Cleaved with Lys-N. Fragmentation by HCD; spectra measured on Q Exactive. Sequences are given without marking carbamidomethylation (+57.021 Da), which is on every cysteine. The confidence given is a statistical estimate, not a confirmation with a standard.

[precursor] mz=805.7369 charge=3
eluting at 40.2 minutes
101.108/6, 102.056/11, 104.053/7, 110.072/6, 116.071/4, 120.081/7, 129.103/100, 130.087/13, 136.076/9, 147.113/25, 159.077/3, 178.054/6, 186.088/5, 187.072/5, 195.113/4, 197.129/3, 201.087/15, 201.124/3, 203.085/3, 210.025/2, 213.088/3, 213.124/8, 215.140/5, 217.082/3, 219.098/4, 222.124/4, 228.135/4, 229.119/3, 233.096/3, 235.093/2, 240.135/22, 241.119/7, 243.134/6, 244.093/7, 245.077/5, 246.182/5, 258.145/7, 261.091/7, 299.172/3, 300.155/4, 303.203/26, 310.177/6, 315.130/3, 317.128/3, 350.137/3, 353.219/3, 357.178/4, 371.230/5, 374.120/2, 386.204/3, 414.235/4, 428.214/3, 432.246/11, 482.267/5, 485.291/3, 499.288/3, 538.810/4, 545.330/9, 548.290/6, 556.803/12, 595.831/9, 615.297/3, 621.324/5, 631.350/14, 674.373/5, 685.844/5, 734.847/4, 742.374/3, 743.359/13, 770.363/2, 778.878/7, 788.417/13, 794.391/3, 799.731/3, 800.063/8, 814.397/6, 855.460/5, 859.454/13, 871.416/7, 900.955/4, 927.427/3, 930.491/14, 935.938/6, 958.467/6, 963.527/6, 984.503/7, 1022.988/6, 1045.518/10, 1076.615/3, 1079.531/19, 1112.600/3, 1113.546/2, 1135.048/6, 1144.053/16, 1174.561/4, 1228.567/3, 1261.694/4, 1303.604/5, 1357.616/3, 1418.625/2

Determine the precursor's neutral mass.
From (m/z − 1.00728) × 3 we get 2414.189 Da.

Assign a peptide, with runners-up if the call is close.
1. KELEDRLLDEEDAANELEGVK - 0.99

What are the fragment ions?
[(129.10, "y1-H2O"), (303.20, "y3"), (147.11, "y1"), (240.14, "b2-H2O"), (1079.53, "y19++"), (1144.05, "y20++"), (930.49, "y9"), (859.45, "y8"), (788.42, "y7"), (743.36, "b12++"), (130.09, "y1-NH3"), (556.80, "b9++"), (432.25, "y4"), (102.06, "imm E"), (1045.52, "y10"), (545.33, "y5"), (800.06, "precursor-NH3+++"), (241.12, "b2-NH3"), (258.15, "b2"), (778.88, "b13++"), (871.42, "b15++"), (244.09, "internal NE"), (1135.05, "b20++"), (814.40, "b14++"), (958.47, "y17++"), (243.13, "internal EL"), (935.94, "b16++"), (548.29, "b9-NH3++"), (101.11, "a1"), (1022.99, "y18++"), (482.27, "b4-H2O"), (674.37, "y6"), (245.08, "internal ED"), (215.14, "internal EL-CO"), (246.18, "y2"), (1303.60, "y12"), (186.09, "internal AN"), (621.32, "b10++"), (371.23, "b3"), (187.07, "internal DA"), (685.84, "b11++"), (414.24, "y4-H2O"), (900.96, "y16++"), (734.85, "b12-NH3++"), (300.16, "internal LEG"), (1174.56, "y11"), (357.18, "internal NEL"), (229.12, "internal LD"), (1112.60, "b9"), (499.29, "b8++"), (927.43, "b16-NH3++"), (201.12, "internal LD-CO"), (386.20, "b6++"), (353.22, "b3-H2O"), (799.73, "precursor-H2O+++"), (428.21, "internal ANEL"), (159.08, "internal DA-CO"), (615.30, "b5"), (315.13, "internal ANE"), (217.08, "internal ED-CO"), (1418.63, "y13"), (374.12, "internal DEE"), (770.36, "b13-NH3++")]
Probably co-isolated: KIHNLDLEINAMEA [z=2] - y2 219.10, y3 350.14, b8 963.53, b9 1076.62, b11 1261.69